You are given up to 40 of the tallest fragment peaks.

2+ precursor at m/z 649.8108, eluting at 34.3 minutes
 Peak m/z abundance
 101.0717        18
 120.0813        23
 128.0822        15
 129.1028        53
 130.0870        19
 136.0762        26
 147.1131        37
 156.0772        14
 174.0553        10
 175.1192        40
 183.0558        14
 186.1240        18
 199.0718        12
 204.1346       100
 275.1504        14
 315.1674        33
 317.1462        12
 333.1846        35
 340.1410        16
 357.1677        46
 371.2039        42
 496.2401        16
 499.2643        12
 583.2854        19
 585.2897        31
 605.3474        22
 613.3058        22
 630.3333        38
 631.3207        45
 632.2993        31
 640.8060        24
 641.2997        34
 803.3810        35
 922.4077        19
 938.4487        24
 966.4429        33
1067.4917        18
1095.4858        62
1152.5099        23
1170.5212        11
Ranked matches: {"RVDQNW(kyn)YEGK": "90%"}
Chemical formula: C56H83N17O19
Mass error: +1.5 ppm
Cleavages seen: 7 of 9
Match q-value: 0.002
Organism: Homo sapiens
Precursor neutral mass: 1297.607 Da
Order not fixed by the main ion series: R1-D3
Annotation: 204.1346 [y2] | 1095.4858 [b8] | 129.1028 [y1-H2O] | 371.2039 [b3] | 147.1131 [y1] | 803.3810 [b6] | 641.2997 [prec-NH3++] | 966.4429 [b7] | 315.1674 [y3-H2O] | 136.0762 [imm. Y] | 640.8060 [prec-H2O++] | 938.4487 [a7] | 1152.5099 [b9] | 613.3058 [b5] | 130.0870 [y1-NH3] | 186.1240 [y2-H2O] | 101.0717 [imm. Q] | 1067.4917 [a8] | 496.2401 [y4] | 499.2643 [b4]

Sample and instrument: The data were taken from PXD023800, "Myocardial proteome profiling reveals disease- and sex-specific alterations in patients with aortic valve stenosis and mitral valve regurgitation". Source organism: Homo sapiens. Sample conditions: run type: pooled QC; method: Q Exactive HF-X, label-free data-dependent acquisition, unfractionated. The protease here was trypsin. Fragmentation mode: HCD.